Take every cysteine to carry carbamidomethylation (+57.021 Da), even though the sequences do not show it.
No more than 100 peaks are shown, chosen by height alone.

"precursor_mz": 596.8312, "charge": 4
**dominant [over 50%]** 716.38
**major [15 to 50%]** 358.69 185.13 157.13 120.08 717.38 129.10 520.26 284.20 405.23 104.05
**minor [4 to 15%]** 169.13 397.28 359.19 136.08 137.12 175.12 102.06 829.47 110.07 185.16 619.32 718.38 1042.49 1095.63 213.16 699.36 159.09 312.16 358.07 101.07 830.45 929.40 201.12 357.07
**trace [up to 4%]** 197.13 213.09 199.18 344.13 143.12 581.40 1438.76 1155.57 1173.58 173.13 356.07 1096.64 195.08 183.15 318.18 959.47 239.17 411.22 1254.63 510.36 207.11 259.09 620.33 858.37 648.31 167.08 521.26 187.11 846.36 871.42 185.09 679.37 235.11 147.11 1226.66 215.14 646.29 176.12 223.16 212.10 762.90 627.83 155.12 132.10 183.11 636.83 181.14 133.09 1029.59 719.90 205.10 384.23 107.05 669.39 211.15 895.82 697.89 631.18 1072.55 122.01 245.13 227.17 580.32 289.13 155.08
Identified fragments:
175.12	y1 +R
405.23	y3 +VM
520.26	y4 +D
619.32	y5 +V
716.38	y6 +P
358.69	y6^2
829.47	y7 +I
185.13	b2 +AL
284.20	b3 +V
397.28	b4 +I
510.36	b5 +L
581.40	b6 +A
1095.63	b11
289.13	y2-NH3
1438.76	b14-H2O
157.13	a2
169.13	PV-CO internal
173.13	TV-CO internal
183.11	TV-H2O internal
183.15	IP-CO internal
185.16	LV-CO internal
197.13	PV internal
199.18	IL-CO internal
201.12	TV internal
211.15	IP internal
213.16	LV internal
227.17	IL internal
259.09	EE internal
312.16	PVD internal
411.22	PVDV internal
102.06	immonium E
104.05	immonium M
176.12	y1 iso1
359.19	y6^2 iso1
521.26	y4 iso1
717.38	y6 iso1
718.38	y6 iso2
1096.64	b11 iso1
Hits:
1. ALVILAKGAEEMETVIPVDVMR, near certain, 99%
Modifications: none; Backbone bonds with an ion: 12 of 21; Protein: Parkinson disease protein 7 (PARK7, Q99497); Protein positions: 6-27; Observed mass: 2383.296 Da; Order not shown by the fragments: A1-L2, K7-E11, M12-V15, V20-M21

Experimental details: Species of origin: Homo sapiens. Sample details: material: cell lysate; method: SILAC, Q Exactive; silac pair: MCF-10A vs MCF-7. Digestion enzyme: trypsin. The spectra were recorded with HCD fragmentation.